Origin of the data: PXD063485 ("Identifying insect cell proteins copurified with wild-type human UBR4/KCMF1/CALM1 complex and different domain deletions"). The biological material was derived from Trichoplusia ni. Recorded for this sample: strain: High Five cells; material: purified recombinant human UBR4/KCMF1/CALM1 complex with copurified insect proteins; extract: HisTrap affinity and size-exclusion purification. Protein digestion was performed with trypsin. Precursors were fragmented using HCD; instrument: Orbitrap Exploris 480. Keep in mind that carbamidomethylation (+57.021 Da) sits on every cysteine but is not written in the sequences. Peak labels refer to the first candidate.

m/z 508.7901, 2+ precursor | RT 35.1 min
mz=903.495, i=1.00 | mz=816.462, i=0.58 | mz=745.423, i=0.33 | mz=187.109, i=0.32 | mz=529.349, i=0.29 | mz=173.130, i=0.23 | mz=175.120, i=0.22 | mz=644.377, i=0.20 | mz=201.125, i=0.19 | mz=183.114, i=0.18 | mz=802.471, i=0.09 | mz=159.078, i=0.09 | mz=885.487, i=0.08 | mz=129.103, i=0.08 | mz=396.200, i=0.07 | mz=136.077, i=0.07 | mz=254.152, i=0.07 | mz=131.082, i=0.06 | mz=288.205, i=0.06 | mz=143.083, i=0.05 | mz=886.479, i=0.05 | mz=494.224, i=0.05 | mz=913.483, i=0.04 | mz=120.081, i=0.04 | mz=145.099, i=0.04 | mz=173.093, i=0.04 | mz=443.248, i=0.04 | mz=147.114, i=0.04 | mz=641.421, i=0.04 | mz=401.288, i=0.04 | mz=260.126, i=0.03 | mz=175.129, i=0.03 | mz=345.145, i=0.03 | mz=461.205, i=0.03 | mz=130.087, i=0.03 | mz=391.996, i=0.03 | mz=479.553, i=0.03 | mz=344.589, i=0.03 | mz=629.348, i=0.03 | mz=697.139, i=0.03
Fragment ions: 175.12 y1+; 288.21 y2+; 401.29 y3+; 529.35 y4+; 644.38 y5+; 745.42 y6+; 816.46 y7+; 903.50 y8+; 201.13 b2+; 885.49 y8-H2O+; 443.25 y8-H2O++; 183.11 b2-H2O+; 254.15 b3-H2O+; 173.13 a2+; 131.08 int. SA-CO; 145.10 int. AT-CO; 159.08 int. SA; 173.09 int. AT; 260.13 int. SAT; 345.15 int. TDQ
Proposed sequence: ISATDQLLR (prob. 99%)
Mods: none
Elemental formula: C43H77N13O15
Theoretical neutral mass: 1015.5662 Da
Mass error: -0.6 ppm
Explained intensity: 76%
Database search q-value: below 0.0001
Protein: Enhancer of mRNA-decapping protein 4 isoform X1 (LOC113501101, A0A7E5WB31)
Taxon: Trichoplusia ni
Stretches of unproven order: none